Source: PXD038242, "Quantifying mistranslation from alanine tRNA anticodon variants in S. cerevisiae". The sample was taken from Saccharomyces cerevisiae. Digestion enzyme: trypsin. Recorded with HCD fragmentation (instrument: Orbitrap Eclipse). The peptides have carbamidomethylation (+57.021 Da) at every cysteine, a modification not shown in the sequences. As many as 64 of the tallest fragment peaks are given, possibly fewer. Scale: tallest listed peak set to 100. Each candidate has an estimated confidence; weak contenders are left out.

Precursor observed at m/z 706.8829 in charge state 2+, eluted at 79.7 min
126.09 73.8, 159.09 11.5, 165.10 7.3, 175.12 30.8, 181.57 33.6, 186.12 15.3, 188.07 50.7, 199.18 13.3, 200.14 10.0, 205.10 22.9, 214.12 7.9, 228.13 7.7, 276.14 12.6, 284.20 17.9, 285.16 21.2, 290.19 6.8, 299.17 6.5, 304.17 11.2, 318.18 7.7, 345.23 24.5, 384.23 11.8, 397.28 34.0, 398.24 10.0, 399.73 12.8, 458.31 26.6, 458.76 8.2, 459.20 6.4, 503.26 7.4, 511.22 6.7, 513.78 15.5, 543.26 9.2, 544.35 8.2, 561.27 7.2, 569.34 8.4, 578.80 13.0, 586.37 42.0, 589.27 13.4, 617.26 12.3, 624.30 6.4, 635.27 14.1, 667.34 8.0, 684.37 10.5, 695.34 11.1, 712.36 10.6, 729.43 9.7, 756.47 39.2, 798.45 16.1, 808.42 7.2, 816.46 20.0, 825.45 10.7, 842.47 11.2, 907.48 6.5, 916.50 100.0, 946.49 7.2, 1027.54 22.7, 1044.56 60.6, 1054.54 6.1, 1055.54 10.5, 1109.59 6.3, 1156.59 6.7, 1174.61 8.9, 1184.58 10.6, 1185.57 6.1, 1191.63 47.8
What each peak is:
126.09	imm(K(ac)-NH3)
159.09	imm(W)
205.10	y1
304.17	y2
684.37	y5-NH3
695.34	b7-NH3
712.36	b7
808.42	b8-NH3
825.45	b8
1109.59	b10
1191.63	b11-NH3
Proposed peptide: LAQNDGLLK[Acetyl]NVW [0.75]; else anything else [0.25]